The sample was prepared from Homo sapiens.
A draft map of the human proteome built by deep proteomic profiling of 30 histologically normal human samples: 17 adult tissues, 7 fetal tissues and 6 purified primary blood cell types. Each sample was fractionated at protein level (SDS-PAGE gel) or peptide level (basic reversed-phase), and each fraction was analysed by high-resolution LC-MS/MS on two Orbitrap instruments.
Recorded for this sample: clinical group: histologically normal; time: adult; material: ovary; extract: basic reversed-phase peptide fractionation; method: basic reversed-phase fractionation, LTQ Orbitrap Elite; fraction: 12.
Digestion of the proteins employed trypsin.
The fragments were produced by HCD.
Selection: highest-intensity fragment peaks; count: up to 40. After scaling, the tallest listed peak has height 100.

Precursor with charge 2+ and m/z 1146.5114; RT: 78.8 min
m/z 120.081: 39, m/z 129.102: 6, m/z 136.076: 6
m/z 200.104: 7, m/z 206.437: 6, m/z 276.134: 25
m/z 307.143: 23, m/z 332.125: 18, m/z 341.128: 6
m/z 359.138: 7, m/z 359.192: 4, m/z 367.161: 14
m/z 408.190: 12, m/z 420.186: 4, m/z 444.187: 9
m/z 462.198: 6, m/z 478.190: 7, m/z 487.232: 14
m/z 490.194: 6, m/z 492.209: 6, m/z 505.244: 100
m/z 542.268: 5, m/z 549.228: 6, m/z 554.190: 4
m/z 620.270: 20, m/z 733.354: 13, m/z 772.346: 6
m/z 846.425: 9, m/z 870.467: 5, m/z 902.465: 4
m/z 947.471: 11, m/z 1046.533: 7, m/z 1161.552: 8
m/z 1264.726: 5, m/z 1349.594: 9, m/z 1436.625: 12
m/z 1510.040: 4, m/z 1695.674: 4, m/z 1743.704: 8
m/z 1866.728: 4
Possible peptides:
#1 DSFQASGYSGMDVTLLDPTC(cam)K (prob. 0.90)
Calculated monoisotopic mass: 2291.0086 Da
Precursor mass error: -0.2 ppm
Intensity explained: 68%
Bond coverage: 8 of 20
Species: Homo sapiens
Neutral mass: 2291.008 Da
Residues the ladder does not order: D1-Q4, S6-T14, C20-K21
Fragment assignments: 120.081 (imm(F)) | 129.102 (y1-H2O) | 136.076 (imm(Y)) | 200.104 (internal QA) | 276.134 (internal FQ) | 307.143 (y2) | 332.125 (b3-H2O) | 341.128 (internal PTC(cam)-H2O) | 359.138 (internal PTC(cam)) | 408.190 (y3) | 478.190 (b4) | 487.232 (y4-H2O) | 505.244 (y4) | 549.228 (b5) | 620.270 (y5) | 733.354 (y6) | 846.425 (y7)